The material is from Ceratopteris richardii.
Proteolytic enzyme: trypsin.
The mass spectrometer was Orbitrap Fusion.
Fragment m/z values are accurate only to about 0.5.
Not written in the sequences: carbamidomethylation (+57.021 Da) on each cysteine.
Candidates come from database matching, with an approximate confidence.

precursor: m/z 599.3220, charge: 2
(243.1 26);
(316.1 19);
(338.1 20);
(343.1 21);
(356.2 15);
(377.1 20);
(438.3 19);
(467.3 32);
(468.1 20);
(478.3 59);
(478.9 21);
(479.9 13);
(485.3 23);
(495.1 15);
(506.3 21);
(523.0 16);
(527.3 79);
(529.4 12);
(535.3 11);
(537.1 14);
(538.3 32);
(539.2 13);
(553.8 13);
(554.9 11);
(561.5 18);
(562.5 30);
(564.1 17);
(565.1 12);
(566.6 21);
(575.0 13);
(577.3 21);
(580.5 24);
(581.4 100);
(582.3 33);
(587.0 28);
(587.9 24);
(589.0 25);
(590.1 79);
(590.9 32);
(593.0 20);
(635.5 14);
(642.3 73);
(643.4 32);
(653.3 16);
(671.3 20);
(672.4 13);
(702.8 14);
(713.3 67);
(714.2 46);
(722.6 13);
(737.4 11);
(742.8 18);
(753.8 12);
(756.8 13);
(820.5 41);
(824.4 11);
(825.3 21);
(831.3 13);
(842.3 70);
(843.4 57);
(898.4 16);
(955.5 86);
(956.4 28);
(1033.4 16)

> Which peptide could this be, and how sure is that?
ELIEADPSPVK, probability 0.99

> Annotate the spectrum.
m/z 243.1: b2+
m/z 338.1: b3-H2O+
m/z 343.1: y3+
m/z 356.2: b3+
m/z 467.3: b4-H2O+
m/z 478.3: y9++
m/z 485.3: b4+
m/z 527.3: y5+
m/z 538.3: b5-H2O+
m/z 539.2: b5-H2O+ iso1
m/z 590.1: prec-H2O++
m/z 642.3: y6+
m/z 643.4: y6+ iso1
m/z 653.3: b6-H2O+
m/z 671.3: b6+
m/z 713.3: y7+
m/z 824.4: y8-H2O+
m/z 842.3: y8+
m/z 955.5: y9+
m/z 956.4: y9+ iso1
m/z 1033.4: b10-H2O+

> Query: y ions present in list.
y3, y5, y6, y7, y8 and y9.

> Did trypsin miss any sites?
The peptide contains none.

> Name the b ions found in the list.
b2, b3, b4 and b6.

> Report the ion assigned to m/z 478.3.
That's y9++ at m/z 478.3, in other words the last 9 residues (IEADPSPVK), charge 2+.